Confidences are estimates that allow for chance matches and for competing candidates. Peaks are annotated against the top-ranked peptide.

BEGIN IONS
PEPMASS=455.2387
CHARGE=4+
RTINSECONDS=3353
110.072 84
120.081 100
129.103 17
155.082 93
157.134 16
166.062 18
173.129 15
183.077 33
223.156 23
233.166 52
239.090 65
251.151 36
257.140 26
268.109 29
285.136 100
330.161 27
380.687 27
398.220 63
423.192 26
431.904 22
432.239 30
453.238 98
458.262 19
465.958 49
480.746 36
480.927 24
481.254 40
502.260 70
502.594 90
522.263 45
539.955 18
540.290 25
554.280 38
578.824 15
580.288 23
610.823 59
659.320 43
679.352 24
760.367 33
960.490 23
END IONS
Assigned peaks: 110.072 -> immonium H, 120.081 -> immonium F, 129.103 -> y1-H2O, 183.077 -> b2-H2O, 223.156 -> internal-HL-CO, 251.151 -> internal-HL, 257.140 -> internal-FH-CO, 285.136 -> internal-FH, 330.161 -> y5²⁺, 380.687 -> y6²⁺, 398.220 -> internal-LFH, 423.192 -> y3, 453.238 -> y11³⁺, 458.262 -> y4-CH4SO, 480.746 -> y8²⁺, 502.260 -> y12³⁺, 502.594 -> y12³⁺ M+1, 522.263 -> y4, 539.955 -> y13³⁺, 540.290 -> y13³⁺ M+1, 554.280 -> y9²⁺, 578.824 -> y10-CH4SO²⁺, 580.288 -> b5-H2O, 610.823 -> y10²⁺, 659.320 -> y5, 679.352 -> y11²⁺, 760.367 -> y6, 960.490 -> y8
Interpretation: EALFHLFSLTHVM[Oxidation]EK
P(correct): 99%
Mods: oxidation on M13 | Chemical formula: C84H128N20O23S | Precursor mass error: +4.1 ppm | Explained intensity: 73% | Bonds covered: 10 of 14 | Organism: Homo sapiens | Neutral mass: 1816.926 Da | Order not fixed by the main ion series: E1-A2, S8-L9, M13-K15

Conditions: Origin (species): Homo sapiens. Enzyme: trypsin. Fragmentation: HCD.